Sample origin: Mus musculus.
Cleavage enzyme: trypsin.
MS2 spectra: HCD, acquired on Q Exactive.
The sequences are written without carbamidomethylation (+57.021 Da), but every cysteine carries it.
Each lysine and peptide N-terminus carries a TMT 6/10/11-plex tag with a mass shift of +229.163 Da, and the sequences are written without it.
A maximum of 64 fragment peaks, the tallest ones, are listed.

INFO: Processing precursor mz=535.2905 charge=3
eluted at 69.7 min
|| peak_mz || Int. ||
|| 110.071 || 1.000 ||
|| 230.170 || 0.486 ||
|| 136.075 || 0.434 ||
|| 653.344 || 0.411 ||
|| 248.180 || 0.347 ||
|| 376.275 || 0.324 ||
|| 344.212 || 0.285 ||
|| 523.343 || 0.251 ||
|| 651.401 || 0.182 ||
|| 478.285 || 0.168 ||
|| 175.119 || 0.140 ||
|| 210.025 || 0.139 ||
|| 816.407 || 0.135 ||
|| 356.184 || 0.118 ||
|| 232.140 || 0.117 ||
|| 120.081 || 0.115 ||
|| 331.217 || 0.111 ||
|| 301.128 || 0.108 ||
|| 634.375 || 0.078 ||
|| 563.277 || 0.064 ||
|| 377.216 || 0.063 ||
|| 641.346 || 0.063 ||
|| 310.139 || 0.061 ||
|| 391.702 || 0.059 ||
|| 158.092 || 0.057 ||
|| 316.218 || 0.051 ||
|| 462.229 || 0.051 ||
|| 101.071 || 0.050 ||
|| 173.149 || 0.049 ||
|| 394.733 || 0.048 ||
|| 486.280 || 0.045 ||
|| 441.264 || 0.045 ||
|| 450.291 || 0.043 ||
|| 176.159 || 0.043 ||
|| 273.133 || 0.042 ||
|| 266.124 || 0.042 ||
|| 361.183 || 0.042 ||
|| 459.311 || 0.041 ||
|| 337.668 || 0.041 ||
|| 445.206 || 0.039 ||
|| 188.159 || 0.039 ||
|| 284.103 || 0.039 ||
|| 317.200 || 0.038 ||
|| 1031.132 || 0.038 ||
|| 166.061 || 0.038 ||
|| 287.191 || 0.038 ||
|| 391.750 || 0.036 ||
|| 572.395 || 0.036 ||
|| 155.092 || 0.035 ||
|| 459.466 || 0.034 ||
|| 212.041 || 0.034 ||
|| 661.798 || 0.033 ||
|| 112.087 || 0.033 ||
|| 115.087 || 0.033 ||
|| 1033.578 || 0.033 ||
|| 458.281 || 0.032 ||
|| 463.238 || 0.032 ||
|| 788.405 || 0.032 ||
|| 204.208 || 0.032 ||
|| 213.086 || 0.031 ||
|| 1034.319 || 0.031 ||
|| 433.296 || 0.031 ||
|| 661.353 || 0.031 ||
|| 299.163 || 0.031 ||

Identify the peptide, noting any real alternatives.
NPPDYHQFK (firm)

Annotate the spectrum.
101.071 (imm Q) | 110.071 (imm H) | 120.081 (imm F) | 136.075 (imm Y) | 213.086 (internal PD) | 230.170 (intact tag) | 266.124 (internal HQ) | 273.133 (internal YH-CO) | 301.128 (internal YH) | 310.139 (internal PPD) | 316.218 (a1) | 344.212 (b1) | 376.275 (y1) | 394.733 (y4 2+) | 441.264 (b2) | 523.343 (y2) | 634.375 (y3-NH3) | 651.401 (y3) | 653.344 (b4) | 816.407 (b5)

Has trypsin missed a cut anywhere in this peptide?
Missed sites: 0.

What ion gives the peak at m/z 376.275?
The ion y1 accounts for m/z 376.275: the last residue (K), charge 1+.

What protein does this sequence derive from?
tRNA-specific adenosine deaminase 1 (Adat1, Q9JHI2), residues 491 to 499.